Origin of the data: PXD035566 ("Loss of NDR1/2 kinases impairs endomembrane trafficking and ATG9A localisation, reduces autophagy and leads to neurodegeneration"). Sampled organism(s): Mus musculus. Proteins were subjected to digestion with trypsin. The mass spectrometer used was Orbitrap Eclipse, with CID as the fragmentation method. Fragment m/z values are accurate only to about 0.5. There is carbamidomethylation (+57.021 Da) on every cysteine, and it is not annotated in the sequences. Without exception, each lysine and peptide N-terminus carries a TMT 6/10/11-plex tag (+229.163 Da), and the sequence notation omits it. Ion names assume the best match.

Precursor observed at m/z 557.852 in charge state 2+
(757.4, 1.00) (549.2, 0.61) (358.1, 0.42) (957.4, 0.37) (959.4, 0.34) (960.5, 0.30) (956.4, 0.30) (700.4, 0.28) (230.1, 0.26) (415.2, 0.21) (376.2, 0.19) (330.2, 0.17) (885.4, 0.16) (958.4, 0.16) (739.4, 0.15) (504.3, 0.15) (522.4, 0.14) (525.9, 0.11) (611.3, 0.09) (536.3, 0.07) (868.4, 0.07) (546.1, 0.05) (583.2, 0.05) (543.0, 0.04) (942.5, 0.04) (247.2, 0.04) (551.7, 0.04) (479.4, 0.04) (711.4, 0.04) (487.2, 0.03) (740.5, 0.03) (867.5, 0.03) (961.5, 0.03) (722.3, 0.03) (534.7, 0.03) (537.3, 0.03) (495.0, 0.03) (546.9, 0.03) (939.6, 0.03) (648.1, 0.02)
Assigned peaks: 330.2 [a1] | 358.1 [b1] | 376.2 [y1] | 415.2 [b2] | 549.2 [precursor-H2O(2+)] | 700.4 [y5] | 711.4 [a6] | 739.4 [b6] | 757.4 [y6]
Peptide: QGGPLGK - 0.80
Precursor neutral mass: 1113.689 Da